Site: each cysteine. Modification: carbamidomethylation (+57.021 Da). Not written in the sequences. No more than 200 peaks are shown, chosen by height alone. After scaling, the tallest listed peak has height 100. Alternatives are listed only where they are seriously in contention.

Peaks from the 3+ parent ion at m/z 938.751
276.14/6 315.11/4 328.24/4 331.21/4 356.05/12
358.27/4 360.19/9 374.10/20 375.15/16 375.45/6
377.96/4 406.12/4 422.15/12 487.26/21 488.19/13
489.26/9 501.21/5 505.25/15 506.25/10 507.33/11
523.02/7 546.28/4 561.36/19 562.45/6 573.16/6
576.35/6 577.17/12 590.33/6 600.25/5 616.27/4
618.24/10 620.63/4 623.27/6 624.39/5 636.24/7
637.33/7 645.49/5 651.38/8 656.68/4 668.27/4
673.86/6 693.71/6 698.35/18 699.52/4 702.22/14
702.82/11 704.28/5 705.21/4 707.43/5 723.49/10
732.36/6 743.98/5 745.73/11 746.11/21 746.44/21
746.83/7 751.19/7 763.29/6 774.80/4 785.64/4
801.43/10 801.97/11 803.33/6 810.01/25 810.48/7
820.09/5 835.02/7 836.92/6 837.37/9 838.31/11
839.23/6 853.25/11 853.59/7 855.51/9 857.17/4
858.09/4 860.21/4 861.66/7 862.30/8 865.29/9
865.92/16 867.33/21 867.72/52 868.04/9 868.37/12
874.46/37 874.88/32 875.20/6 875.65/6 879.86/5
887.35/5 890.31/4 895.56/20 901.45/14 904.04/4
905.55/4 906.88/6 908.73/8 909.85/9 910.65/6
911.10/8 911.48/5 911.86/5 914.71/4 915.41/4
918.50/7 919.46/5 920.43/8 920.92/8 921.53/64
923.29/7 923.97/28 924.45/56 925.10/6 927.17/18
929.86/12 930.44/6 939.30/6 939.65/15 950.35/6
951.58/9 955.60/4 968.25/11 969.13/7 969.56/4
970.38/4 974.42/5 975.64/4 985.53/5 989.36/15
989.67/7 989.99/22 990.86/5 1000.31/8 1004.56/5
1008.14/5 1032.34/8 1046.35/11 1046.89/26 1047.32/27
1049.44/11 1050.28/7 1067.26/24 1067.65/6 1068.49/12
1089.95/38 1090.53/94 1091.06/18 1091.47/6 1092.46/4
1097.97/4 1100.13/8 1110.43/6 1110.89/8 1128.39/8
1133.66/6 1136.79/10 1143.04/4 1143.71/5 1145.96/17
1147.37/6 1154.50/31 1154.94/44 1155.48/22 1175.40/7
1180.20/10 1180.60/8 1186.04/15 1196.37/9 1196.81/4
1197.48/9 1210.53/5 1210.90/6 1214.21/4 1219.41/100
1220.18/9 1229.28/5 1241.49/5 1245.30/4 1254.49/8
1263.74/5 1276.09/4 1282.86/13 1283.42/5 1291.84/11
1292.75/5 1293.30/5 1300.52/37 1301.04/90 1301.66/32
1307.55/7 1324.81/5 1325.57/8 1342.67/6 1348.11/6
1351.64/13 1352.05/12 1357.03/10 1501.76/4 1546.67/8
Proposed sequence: ITYEESNMVEQSGTDEGFVHGTLDR [99%]
Formula: C118H180N32O46S | Backbone bonds with an ion: 13 of 24 | Protein's organism: Prymnesium parvum | Observed mass: 2813.231 Da | Residues the ladder does not order: I1-T2, G13-V19, G21-R25
Matched peaks: 360.19 [b3-H2O], 487.26 [y4-NH3], 507.33 [b4], 561.36 [y5], 562.45 [y5+i], 618.24 [b5-H2O], 636.24 [b5], 698.35 [y6], 699.52 [y6+i], 702.22 [y13^2], 723.49 [b6], 746.11 [y14^2], 810.01 [y15^2], 837.37 [b7], 867.72 [y23^3], 874.46 [y16^2], 923.97 [y17^2], 968.25 [b8], 969.13 [b8+i], 989.36 [y18^2], 1046.89 [y19^2], 1049.44 [b9-H2O], 1050.28 [b9-H2O+i], 1089.95 [y20^2], 1154.94 [y21^2], 1196.37 [b10], 1219.41 [y22^2], 1301.04 [y23^2]

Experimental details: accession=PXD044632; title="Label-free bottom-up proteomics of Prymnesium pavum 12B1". The origin of the sample is Prymnesium parvum. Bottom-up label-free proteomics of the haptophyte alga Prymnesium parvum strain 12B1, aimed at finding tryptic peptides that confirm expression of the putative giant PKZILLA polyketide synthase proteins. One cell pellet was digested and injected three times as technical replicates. Recorded for this sample: strain: 12B1; material: lyophilized cell pellet; extract: tryptic peptides (urea/SDS lysate). Proteolysis: trypsin. Fragment spectra were generated by CID and measured on Orbitrap Fusion. Low-resolution MS/MS; allow 0.5 m/z on fragment masses.